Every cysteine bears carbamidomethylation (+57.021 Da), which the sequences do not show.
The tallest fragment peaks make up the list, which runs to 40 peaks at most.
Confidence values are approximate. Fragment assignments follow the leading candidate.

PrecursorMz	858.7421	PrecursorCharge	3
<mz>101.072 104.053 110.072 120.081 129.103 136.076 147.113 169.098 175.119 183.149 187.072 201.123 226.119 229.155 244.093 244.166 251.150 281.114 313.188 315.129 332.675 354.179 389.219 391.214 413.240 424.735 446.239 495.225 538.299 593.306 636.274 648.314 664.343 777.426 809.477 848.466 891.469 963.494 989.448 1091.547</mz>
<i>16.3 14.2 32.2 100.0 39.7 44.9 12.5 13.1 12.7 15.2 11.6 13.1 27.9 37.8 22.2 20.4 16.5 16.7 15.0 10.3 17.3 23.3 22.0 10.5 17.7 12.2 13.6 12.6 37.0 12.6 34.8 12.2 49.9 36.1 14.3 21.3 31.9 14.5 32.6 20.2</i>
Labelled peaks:
- 147.113: y1 +K
- 244.166: y2 +P
- 636.274: y5 +PQS[Phospho]
- 989.448: y8 +PQQ
- 495.225: y8(2+)
- 251.150: b2 +HL
- 593.306: b5 +EVN
- 664.343: b6 +A
- 332.675: b6(2+)
- 777.426: b7 +L
- 389.219: b7(2+)
- 848.466: b8 +A
- 424.735: b8(2+)
- 963.494: b9 +D
- 1091.547: b10 +Q
- 129.103: y1-18
- 313.188: y3-98
- 538.299: y5-98
- 891.469: y8-98
- 446.239: y8-98(2+)
- 187.072: int. AD
- 201.123: int. IS
- 226.119: int. PQ
- 244.093: int. DQ
- 315.129: int. ADQ
- 354.179: int. PQQ
- 101.072: imm Q
- 104.053: imm M
- 110.072: imm H
- 136.076: imm Y
Peptide call: HLEVNALADQISMYPQQPQS[Phospho]PK, 99%
Elemental formula: C109H173N30O38PS; Intensity explained: 73%; Cleavages seen: 11 of 21; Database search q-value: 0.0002; Taxon: Neurospora crassa; Observed mass: 2573.204 Da; Residues whose order the peaks leave open: H1-L2, E3-N5, I11-Y14, P15-Q17, P18-S20

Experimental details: Material from Neurospora crassa was analysed. The sample: strain: FGSC 2489; genotype: wild type; medium: Vogel's salts, pre-grown on 2% sucrose; treatment: glucomannodextrins; dose: 2 mM; time: 2 minute; extract: IMAC phosphopeptide enrichment. Protease for the digest: trypsin. The instrument in this experiment was Q Exactive.